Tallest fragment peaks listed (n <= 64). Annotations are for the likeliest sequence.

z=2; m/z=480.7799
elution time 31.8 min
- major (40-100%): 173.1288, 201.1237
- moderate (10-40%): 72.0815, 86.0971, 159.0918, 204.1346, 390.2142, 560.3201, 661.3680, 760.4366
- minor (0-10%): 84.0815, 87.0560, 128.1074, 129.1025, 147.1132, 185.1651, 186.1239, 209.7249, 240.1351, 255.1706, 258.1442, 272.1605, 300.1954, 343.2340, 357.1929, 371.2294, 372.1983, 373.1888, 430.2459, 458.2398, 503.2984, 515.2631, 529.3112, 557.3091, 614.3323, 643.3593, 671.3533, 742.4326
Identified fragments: 72.0815 is imm. V, 84.0815 is imm. K-NH3, 86.0971 is imm. L/I, 129.1025 is y1-H2O, 147.1132 is y1, 159.0918 is imm. W, 173.1288 is a2, 186.1239 is y2-H2O, 201.1237 is b2, 204.1346 is y2, 240.1351 is int VTG-H2O, 258.1442 is int VTG, 272.1605 is int TGL, 300.1954 is b3, 357.1929 is int GLW, 371.2294 is int LVTG, 373.1888 is y3-NH3, 390.2142 is y3, 458.2398 is int TGLW, 503.2984 is y4, 560.3201 is y5, 643.3593 is y6-H2O, 661.3680 is y6, 742.4326 is y7-H2O, 760.4366 is y7
Interpretation: SLVTGLWGK
Posterior probability: 0.99
Alternative assignments: none in contention
Mods: none
Calculated monoisotopic mass: 959.5440 Da
Bonds covered: 7 of 8
Neutral mass: 959.545 Da
Order taken from the database: S1-L2

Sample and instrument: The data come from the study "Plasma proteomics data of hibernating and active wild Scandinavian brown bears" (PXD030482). The biological source of the sample is Ursus arctos arctos. Recorded for this sample: material: blood plasma (EDTA); extract: 50K MWCO filter permeate. The enzyme used for digestion was trypsin. Instrument used: Q Exactive HF. Fragmentation used: HCD.